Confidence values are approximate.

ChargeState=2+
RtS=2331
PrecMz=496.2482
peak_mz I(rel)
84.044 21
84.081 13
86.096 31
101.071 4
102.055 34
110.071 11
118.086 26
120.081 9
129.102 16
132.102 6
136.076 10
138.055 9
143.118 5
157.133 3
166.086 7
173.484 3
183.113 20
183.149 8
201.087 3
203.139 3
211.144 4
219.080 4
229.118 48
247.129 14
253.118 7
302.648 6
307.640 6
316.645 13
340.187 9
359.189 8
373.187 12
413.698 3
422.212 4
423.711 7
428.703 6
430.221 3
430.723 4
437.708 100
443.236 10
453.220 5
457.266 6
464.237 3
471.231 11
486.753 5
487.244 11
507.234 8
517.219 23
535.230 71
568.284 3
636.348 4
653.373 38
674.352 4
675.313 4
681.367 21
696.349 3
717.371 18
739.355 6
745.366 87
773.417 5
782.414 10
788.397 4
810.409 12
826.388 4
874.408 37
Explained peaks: 118.086 [y1 +V] | 247.129 [y2 +E] | 457.266 [y4 +PL] | 535.230 [b5] | 316.645 [b6(2+) +P] | 745.366 [b7 +L] | 373.187 [b7(2+)] | 874.408 [b8 +E] | 437.708 [b8(2+)] | 229.118 [y2-H2O] | 471.231 [b5-CH4SO] | 517.219 [b5-H2O] | 568.284 [b6-CH4SO] | 307.640 [b6-H2O(2+)] | 681.367 [b7-CH4SO] | 810.409 [b8-CH4SO] | 428.703 [b8-H2O(2+)] | 507.234 [a5] | 717.371 [a7] | 487.244 [p-H2O(2+)] | 183.149 [int PL-CO] | 211.144 [int PL] | 340.187 [int PLE] | 84.044 [immonium E-H2O] | 86.096 [immonium L/I] | 102.055 [immonium E]
Peptide call: RM(ox)GSSPLEV - 0.99
Molecular formula: C40H70N12O15S
Theoretical neutral mass: 990.4804 Da
Precursor error: +1.4 ppm
Backbone bonds with an ion: 4 of 8
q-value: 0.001
From protein: Phosphatidylinositol-3,5-bisphosphate 3-phosphatase MTMR14 (MTMR14, Q8NCE2)
Location: 526-534
Taxon: Homo sapiens
Measured neutral mass: 990.482 Da

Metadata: Origin (species): Homo sapiens. Sample conditions: run type: fraction series; strain: SK-N-MC expressing HLA-A*02:01; material: cells; health: Ewing sarcoma; treatment: interferon gamma; dose: 100 IU/mL; time: 24 h; extract: HLA class I peptides (bb7.2 immunoprecipitation); fraction: 7. These are peptides measured without any protease digest. Fragment spectra were generated by HCD and measured on Orbitrap Fusion.